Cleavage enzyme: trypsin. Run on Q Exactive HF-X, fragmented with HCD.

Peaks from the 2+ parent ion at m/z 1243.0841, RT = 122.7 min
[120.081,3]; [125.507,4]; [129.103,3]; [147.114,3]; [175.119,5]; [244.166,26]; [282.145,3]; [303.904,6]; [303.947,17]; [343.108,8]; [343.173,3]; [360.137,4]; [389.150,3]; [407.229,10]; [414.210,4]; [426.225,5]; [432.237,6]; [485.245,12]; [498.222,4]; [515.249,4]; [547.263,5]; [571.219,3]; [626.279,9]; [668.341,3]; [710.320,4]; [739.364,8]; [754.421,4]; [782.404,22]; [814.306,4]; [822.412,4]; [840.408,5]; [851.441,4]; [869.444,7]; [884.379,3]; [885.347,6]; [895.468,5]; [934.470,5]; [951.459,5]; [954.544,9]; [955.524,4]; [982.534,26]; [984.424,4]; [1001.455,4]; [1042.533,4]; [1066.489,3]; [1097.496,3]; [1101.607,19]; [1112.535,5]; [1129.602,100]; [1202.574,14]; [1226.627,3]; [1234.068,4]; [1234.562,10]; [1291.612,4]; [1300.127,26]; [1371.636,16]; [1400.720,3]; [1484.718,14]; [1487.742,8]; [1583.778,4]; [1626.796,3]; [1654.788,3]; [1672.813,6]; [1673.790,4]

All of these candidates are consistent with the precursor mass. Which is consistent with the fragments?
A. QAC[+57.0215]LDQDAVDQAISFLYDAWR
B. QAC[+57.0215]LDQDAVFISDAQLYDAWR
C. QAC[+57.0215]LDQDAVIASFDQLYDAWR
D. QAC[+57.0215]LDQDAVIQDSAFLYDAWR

QAC[+57.0215]LDQDAVIASFDQLYDAWR, option C. Matched ions (b and y): 8 for A, 9 for B, 11 for C and 9 for D.

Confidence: very high, 99%
Peak annotations:
Imm-F	120.081
y1	175.119
b3-NH3	343.108
b3	360.137
int(C[+57.0215]LD)	389.150
y3	432.237
y4	547.263
b5-NH3	571.219
y5	710.320
b7-NH3	814.306
b8-NH3	885.347
y7	951.459
b9-NH3	984.424
b9	1001.455
y8	1066.489
b10-NH3	1097.496
prec-H2O++	1234.068
prec-NH3++	1234.562
y11	1371.636
y12	1484.718
y13	1583.778